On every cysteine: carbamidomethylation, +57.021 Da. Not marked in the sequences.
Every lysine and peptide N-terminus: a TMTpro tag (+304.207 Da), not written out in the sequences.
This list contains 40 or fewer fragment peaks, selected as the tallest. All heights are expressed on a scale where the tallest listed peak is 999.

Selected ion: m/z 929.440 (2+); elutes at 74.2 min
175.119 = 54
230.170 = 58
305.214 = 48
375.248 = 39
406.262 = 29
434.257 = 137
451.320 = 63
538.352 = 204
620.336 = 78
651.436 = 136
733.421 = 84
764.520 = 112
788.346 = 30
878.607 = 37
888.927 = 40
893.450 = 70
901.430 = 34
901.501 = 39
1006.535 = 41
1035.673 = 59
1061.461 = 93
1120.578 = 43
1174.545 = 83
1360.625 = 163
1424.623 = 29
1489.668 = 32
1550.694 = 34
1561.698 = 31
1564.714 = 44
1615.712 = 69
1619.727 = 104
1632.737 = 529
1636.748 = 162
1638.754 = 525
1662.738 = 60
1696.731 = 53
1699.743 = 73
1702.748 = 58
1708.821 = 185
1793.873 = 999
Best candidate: EWLCLNCQM(ox)QR (prob. 0.90)
Chemical formula: C71[13C]7H125N21[15N]2O23S3
Calculated mass: 1856.8656 Da
Share of listed intensity explained: 21%
Backbone bonds with an ion: 7 of 10
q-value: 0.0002
Precursor neutral mass: 1856.865 Da
Stretches of unproven order: C7-Q10
Interpreted peaks:
  175.119 y1
  305.214 tag ion
  406.262 a1
  434.257 b1
  620.336 b2
  733.421 b3
  788.346 y6-CH4SO
  893.450 b4
  901.430 y7-CH4SO
  1006.535 b5
  1061.461 y8-CH4SO
  1120.578 b6
  1174.545 y9-CH4SO
  1360.625 y10-CH4SO
  1424.623 y10

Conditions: The analysed material came from Rattus norvegicus. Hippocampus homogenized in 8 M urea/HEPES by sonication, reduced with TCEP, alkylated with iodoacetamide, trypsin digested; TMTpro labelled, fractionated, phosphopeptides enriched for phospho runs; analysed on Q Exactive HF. The peptides result from digestion with trypsin. The spectra were recorded on Q Exactive HF.